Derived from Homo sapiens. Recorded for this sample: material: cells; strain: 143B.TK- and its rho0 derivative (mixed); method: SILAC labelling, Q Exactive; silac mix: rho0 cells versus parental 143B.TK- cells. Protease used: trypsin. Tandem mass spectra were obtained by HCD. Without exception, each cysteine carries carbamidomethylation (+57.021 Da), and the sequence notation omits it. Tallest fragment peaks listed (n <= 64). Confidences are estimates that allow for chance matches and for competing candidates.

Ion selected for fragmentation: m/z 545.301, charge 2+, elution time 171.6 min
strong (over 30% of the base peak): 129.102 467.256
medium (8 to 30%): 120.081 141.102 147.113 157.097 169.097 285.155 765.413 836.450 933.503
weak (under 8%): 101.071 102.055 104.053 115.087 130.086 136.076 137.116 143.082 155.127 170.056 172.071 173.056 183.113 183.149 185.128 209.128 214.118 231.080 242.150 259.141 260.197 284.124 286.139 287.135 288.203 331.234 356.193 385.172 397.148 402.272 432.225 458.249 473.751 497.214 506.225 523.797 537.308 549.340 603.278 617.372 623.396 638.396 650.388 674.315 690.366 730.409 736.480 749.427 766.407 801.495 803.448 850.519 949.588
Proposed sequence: [+43.0058]-IPADTFAALK 99%
Formula: C50H80N12O15; Calculated monoisotopic mass: 1088.5866 Da; Protein match: Ras GTPase-activating-like protein IQGAP1 (IQGAP1, P46940); Protein positions: 232-241; Taxon: Homo sapiens
Matched peaks: internal AA-CO (115.087), immonium F (120.081), a1+ (129.102), y1-NH3+ (130.086), internal PA-CO (141.102), internal AA (143.082), y1+ (147.113), b1+ (157.097), internal PA (169.097), internal AL (185.128), y2+ (260.197), internal PAD (284.124), y3+ (331.234), internal PADT (385.172), y4+ (402.272), y9-H2O++ (458.249), y9++ (467.256), y5+ (549.340), internal PADTFA (603.278), y6+ (650.388), y7+ (765.413), y8+ (836.450), y9+ (933.503)